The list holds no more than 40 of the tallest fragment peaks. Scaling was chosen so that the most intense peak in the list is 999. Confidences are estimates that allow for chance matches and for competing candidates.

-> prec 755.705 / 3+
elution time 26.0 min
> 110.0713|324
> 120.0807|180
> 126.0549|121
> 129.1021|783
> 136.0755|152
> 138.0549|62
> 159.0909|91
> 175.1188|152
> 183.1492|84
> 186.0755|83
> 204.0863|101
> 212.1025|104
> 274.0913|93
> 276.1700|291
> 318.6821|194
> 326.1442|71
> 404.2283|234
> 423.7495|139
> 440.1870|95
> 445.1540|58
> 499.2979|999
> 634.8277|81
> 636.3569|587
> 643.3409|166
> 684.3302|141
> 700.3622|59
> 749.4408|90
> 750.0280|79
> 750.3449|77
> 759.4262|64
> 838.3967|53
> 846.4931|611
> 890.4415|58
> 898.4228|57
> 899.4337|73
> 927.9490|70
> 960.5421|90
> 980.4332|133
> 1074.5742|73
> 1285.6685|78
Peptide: FKQWM[+15.9949]ENPNNNPIHPNLR - secure
Modified residues: oxidation on M5
Molecular formula: C100H149N31O28S
Calculated mass: 2264.0909 Da
Intensity explained: 71%
Bond coverage: 12 of 17
Source protein: Aminopeptidase N (ANPEP, P15144)
Taxon: Homo sapiens
Stretches of unproven order: F1-K2, M5-E6, P8-N9, P15-L17
Matched peaks:
> 110.0713|324 <imm. H>
> 120.0807|180 <imm. F>
> 126.0549|121 <unknown>
> 129.1021|783 <unknown>
> 136.0755|152 <unknown>
> 138.0549|62 <unknown>
> 159.0909|91 <imm. W>
> 175.1188|152 <y1>
> 183.1492|84 <unknown>
> 186.0755|83 <unknown>
> 204.0863|101 <unknown>
> 212.1025|104 <NP internal>
> 274.0913|93 <unknown>
> 276.1700|291 <b2>
> 318.6821|194 <y5++>
> 326.1442|71 <NPN internal>
> 404.2283|234 <b3>
> 423.7495|139 <y7++>
> 440.1870|95 <NPNN internal>
> 445.1540|58 <unknown>
> 499.2979|999 <y4>
> 634.8277|81 <y11-NH3++>
> 636.3569|587 <y5>
> 643.3409|166 <y11++>
> 684.3302|141 <unknown>
> 700.3622|59 <y12++>
> 749.4408|90 <y6>
> 750.0280|79 <prec-NH3+++>
> 750.3449|77 <unknown>
> 759.4262|64 <unknown>
> 838.3967|53 <y14++>
> 846.4931|611 <y7>
> 890.4415|58 <unknown>
> 898.4228|57 <unknown>
> 899.4337|73 <unknown>
> 927.9490|70 <unknown>
> 960.5421|90 <y8>
> 980.4332|133 <b7>
> 1074.5742|73 <y9>
> 1285.6685|78 <y11>

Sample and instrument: Sample: Homo sapiens. Recorded for this sample: material: urine; clinical group: healthy; extract: protein fraction (ultrafiltration retentate, digested); fraction: fraction 7-9; method: LC-MS/MS, Q Exactive. Fragmentation was done with HCD.